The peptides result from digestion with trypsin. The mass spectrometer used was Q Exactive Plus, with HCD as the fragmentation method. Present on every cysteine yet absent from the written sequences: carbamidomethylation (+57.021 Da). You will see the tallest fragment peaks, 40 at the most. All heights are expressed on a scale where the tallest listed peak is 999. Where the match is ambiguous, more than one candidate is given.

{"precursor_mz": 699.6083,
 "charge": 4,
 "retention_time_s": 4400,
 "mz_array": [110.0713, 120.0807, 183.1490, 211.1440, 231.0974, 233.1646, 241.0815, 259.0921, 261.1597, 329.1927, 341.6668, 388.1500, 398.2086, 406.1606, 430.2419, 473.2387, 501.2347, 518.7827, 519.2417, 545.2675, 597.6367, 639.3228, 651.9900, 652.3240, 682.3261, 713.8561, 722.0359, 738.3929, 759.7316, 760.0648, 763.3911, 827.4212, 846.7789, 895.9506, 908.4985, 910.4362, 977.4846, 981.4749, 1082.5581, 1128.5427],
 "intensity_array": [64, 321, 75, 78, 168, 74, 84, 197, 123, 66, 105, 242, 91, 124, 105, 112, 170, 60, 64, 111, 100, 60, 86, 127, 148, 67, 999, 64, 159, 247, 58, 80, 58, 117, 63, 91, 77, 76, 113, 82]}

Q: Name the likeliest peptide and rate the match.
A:
1. EEFLIPIYHQVAVQFADLHDTPGR	very strong

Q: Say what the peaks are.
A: 329.1927 is y3 +PGR, 430.2419 is y4 +T, 545.2675 is y5 +D, 682.3261 is y6 +H, 341.6668 is y6++, 398.2086 is y7++ +L, 910.4362 is y8 +D, 981.4749 is y9 +A, 1128.5427 is y10 +F, 713.8561 is y13++ +AVQ, 763.3911 is y14++ +V, 827.4212 is y15++ +Q, 895.9506 is y16++ +H, 597.6367 is y16+++, 977.4846 is y17++ +Y, 651.9900 is y17+++, 1082.5581 is y19++ +PI, 722.0359 is y19+++, 759.7316 is y20+++ +I, 259.0921 is b2 +EE, 406.1606 is b3 +F, 519.2417 is b4 +L, 241.0815 is b2-H2O, 388.1500 is b3-H2O, 501.2347 is b4-H2O, 231.0974 is a2, 183.1490 is int IP-CO, 211.1440 is int IP, 233.1646 is int FL-CO, 261.1597 is int FL, 639.3228 is int PIYHQ, 738.3929 is int PIYHQV, 110.0713 is imm. H, 120.0807 is imm. F, 652.3240 is y17+++ M+1, 760.0648 is y20+++ M+1

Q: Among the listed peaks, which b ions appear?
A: b2, b3 and b4.